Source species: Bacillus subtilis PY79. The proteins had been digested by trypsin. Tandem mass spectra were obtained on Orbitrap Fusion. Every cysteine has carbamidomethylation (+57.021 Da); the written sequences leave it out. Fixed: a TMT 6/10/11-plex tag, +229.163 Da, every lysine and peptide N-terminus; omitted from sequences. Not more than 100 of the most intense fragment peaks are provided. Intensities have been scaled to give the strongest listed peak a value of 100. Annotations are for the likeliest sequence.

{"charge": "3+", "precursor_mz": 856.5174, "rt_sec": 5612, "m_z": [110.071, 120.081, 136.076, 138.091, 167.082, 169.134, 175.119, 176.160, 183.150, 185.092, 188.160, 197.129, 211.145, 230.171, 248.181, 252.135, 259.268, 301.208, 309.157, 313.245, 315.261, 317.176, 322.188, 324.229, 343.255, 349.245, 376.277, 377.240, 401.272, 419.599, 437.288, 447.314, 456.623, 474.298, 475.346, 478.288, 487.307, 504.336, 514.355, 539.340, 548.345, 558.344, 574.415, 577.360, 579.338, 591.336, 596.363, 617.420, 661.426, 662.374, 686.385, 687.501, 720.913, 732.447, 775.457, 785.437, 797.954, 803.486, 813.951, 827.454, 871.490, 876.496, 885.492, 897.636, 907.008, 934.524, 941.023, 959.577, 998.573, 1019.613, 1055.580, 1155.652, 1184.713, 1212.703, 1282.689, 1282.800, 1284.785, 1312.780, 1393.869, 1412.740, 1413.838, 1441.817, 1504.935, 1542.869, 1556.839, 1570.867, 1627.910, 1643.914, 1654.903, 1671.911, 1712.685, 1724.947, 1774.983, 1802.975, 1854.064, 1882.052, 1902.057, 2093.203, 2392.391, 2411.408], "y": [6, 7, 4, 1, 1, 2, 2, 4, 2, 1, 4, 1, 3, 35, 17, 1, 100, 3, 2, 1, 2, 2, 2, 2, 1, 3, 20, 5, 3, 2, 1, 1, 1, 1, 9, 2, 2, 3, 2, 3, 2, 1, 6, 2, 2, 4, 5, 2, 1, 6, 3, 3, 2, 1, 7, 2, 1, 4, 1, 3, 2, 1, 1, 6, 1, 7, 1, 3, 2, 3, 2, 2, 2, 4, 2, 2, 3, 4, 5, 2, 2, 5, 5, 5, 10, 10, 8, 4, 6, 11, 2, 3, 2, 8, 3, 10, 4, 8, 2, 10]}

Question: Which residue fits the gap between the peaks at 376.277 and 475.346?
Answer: Observed difference: 99.069. Matching residue: valine (V). Residue mass: 99.068.

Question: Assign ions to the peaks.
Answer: {"imm F": 120.081, "whole tag": 230.171, "a1": 349.245, "y1": 376.277, "b1": 377.240, "y2": 475.346, "b2": 478.288, "y3": 574.415, "b3": 579.338, "y4": 687.501, "b8(2+)": 720.913, "b9(2+)": 785.437, "y6": 897.636, "b12(2+)": 941.023, "a6": 1184.713, "b6": 1212.703, "b14": 2093.203}

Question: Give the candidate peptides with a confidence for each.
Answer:
  FTTFEKVEETPLIVVK (99%)

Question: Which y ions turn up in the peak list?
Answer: y1, y2, y3, y4 and y6.